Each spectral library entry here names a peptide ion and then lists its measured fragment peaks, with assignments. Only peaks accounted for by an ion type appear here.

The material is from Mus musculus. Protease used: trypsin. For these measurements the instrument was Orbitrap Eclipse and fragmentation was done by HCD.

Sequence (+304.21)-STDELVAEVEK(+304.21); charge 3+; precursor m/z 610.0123
143.118 (2)[int. VA-CO]  171.113 (4)[int. VA]  173.092 (3)[int. AE-CO]
201.087 (13)[int. AE]  201.123 (5)[int. EV-CO]  211.108 (1)[int. EV-H2O]
213.160 (1)[int. LV]  229.119 (3)[int. EV]  245.077 (2)[int. DE]
281.680 (3)[y2-H2O++]  300.156 (4)[int. VAE]  305.215 (6)[whole tag]
392.247 (4)[b1]  451.320 (44)[y1]  493.294 (4)[b2]
562.352 (10)[y2-H2O]  580.363 (65)[y2]  608.321 (21)[b3]
679.431 (24)[y3]  709.369 (7)[a4]  719.353 (2)[b4-H2O]
737.364 (100)[b4]  790.462 (4)[y4-H2O]  808.474 (11)[y4]
822.453 (9)[a5]  832.437 (3)[b5-H2O]  850.447 (96)[b5]
861.500 (1)[y5-H2O]  879.510 (13)[y5]  921.520 (2)[a6]
949.516 (15)[b6]  978.579 (1)[y6]  1020.553 (7)[b7]
1149.596 (5)[b8]  1150.599 (5)[b8 M+1]
Estimated confidence: very high

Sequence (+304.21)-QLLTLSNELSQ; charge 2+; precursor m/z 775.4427
147.077 (56)[y1]  202.082 (41)[int. SN]  216.098 (13)[y2-H2O]
217.082 (25)[y2-NH3]  226.083 (11)[int. NE-H2O]  234.109 (79)[y2]
244.093 (24)[int. NE]  305.215 (8)[whole tag]  331.125 (29)[int. SNE]
405.278 (11)[a1]  433.273 (77)[b1]  444.209 (11)[int. LSNE]
518.362 (12)[a2]  546.357 (86)[b2]  631.447 (11)[a3]
659.441 (100)[b3]  742.479 (53)[b4-H2O]  760.489 (90)[b4]
855.562 (14)[b5-H2O]  873.573 (28)[b5]  942.595 (12)[b6-H2O]
960.605 (22)[b6]  1074.649 (9)[b7]  1203.690 (14)[b8]
Estimated confidence: very high

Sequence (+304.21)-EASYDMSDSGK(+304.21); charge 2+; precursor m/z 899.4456
305.214 (27)[whole tag]  406.262 (20)[a1]  434.257 (80)[b1]
451.320 (32)[y1]  477.299 (8)[a2]  505.294 (34)[b2]
508.341 (27)[y2]  564.331 (9)[a3]  592.326 (29)[b3]
595.373 (70)[y3]  710.400 (19)[y4]  727.395 (10)[a4]
755.389 (14)[b4]  797.433 (28)[y5]  870.416 (100)[b5]
890.435 (4)[precursor-H2O++]  928.472 (51)[y6]  973.462 (6)[a6]
1001.457 (22)[b6]  1025.491 (5)[y7-H2O]  1043.499 (23)[y7]
1070.480 (4)[b7-H2O]  1088.487 (16)[b7]  1185.507 (7)[b8-H2O]
1203.515 (59)[b8]  1206.562 (18)[y8]  1275.585 (4)[y9-H2O]
1290.548 (15)[b9]  1293.593 (16)[y9]  1347.565 (12)[b10]
1364.629 (25)[y10]
Estimated confidence: very high